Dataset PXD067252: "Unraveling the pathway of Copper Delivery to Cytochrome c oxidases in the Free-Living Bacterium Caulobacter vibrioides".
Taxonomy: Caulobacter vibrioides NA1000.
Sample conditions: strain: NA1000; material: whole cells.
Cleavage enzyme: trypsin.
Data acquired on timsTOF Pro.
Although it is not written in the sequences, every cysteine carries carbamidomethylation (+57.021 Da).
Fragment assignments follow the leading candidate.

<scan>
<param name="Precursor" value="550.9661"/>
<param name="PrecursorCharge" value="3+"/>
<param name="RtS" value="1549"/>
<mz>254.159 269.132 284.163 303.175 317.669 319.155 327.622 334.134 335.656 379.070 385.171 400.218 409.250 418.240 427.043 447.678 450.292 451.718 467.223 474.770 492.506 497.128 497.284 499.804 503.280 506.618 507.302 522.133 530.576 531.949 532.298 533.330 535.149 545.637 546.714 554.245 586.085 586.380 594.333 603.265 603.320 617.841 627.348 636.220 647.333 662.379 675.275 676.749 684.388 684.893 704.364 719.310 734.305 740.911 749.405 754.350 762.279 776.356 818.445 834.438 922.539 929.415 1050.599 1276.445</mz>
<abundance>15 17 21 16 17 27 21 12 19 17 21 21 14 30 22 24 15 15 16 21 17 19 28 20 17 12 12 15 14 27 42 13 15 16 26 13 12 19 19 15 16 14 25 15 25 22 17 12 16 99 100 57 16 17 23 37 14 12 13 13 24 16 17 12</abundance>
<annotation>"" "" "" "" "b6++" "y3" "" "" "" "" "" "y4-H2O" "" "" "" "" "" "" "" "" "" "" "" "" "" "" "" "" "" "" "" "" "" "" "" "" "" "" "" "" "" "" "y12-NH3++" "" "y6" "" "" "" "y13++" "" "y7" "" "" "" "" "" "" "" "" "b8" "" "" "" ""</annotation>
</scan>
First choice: GPEPRPVTLGQTVGDK - 90%
Explained intensity: 18% | Bonds covered: 6 of 15 | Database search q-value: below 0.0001 | Protein: Periplasmic multidrug efflux lipoprotein (CCNA_00851, A0A0H3C5Q7) | Position in protein: 331-346 | Taxon: Caulobacter vibrioides | Measured neutral mass: 1649.876 Da